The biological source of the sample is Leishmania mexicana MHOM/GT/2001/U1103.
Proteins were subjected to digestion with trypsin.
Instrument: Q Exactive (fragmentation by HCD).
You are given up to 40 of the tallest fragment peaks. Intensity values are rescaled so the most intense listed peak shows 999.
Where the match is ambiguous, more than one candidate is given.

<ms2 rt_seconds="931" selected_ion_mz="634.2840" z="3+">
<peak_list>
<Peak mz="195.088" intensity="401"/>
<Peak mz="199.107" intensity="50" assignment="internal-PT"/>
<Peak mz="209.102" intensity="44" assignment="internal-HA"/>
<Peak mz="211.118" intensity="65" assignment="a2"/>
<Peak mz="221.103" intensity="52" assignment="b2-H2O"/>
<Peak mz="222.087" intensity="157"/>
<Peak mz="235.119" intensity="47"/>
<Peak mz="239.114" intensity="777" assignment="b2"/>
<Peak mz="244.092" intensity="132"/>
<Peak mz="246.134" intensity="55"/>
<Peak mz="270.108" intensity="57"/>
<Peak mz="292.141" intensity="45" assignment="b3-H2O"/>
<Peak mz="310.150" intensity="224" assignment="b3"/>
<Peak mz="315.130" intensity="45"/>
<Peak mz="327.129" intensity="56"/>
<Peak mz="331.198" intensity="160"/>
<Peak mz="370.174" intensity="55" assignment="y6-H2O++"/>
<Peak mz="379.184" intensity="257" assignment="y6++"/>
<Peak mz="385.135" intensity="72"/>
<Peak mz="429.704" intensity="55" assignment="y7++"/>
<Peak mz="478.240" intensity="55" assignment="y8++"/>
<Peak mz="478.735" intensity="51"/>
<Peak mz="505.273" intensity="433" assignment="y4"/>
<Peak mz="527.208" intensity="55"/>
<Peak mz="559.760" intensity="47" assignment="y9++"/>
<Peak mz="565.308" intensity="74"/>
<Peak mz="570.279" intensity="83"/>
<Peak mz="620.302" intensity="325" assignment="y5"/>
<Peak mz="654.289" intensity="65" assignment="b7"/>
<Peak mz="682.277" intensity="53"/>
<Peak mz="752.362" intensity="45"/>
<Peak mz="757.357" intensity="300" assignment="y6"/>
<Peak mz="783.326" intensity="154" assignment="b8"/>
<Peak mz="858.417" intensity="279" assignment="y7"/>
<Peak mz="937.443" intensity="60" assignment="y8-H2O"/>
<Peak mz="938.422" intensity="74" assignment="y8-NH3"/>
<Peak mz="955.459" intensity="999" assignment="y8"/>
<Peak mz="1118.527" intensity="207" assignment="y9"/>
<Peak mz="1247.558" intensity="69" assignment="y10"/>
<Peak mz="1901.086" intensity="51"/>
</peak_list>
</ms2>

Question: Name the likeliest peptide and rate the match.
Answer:
  THAADGTEYPTHDTTQR (99%)
Probable co-eluting peptide: GDAAAGC[+57.0215]DSGPTASDPHPSK (3+), giving 244.092: b3, 315.130: b4, 331.198: y3, 565.308: y5